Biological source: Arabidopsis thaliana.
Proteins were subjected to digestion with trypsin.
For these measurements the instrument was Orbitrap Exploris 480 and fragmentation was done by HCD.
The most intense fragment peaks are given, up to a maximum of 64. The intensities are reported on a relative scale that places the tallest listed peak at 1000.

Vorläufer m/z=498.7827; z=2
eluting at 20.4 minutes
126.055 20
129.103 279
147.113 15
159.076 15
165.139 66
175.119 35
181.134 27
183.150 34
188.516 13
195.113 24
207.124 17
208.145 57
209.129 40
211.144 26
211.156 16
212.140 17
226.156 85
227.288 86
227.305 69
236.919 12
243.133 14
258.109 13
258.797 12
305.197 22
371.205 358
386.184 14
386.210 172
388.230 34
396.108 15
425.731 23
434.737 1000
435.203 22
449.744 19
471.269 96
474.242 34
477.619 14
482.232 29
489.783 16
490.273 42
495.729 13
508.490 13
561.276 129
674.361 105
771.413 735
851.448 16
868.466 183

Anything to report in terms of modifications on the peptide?
No modifications to list.

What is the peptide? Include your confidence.
KPPLSQGGGR - firm, 99%

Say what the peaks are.
y1 175.119, PL-CO internal 183.150, PP internal 195.113, b2-H2O 208.145, b2-NH3 209.129, PL internal 211.144, b2 226.156, b3-H2O 305.197, y8^2 386.210, y9-H2O^2 425.731, y9^2 434.737, y5 474.242, p-H2O^2 489.783, p-NH3^2 490.273, y6 561.276, y7 674.361, y8 771.413, y9-NH3 851.448, y9 868.466